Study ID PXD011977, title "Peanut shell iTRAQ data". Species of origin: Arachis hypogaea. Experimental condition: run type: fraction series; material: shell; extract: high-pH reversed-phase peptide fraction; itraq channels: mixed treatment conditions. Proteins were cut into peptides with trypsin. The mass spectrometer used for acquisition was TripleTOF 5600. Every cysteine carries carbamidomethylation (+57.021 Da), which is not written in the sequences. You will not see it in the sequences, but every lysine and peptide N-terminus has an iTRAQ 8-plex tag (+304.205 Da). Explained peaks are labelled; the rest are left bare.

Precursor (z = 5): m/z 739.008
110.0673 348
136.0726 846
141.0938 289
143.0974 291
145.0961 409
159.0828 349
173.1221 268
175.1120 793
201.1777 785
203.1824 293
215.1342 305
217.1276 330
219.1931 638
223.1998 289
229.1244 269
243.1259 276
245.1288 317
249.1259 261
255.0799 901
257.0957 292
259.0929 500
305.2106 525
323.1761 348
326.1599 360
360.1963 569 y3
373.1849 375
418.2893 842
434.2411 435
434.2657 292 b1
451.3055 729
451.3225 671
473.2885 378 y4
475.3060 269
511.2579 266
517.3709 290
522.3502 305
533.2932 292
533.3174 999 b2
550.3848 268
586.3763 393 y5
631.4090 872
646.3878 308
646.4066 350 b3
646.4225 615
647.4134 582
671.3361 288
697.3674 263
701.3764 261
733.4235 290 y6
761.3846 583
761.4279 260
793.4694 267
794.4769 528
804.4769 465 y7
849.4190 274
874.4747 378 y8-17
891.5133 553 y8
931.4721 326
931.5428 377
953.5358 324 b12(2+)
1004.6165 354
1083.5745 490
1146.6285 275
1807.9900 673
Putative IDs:
* EVLPFQEGDGKPPQGVSEALLSAFLIGQR: 90%
Modified residues: only the fixed ones
Backbone bonds with an ion: 10 of 28
Observed mass: 3690.004 Da
Order taken from the database: P4-P12, P13-L21, G27-R29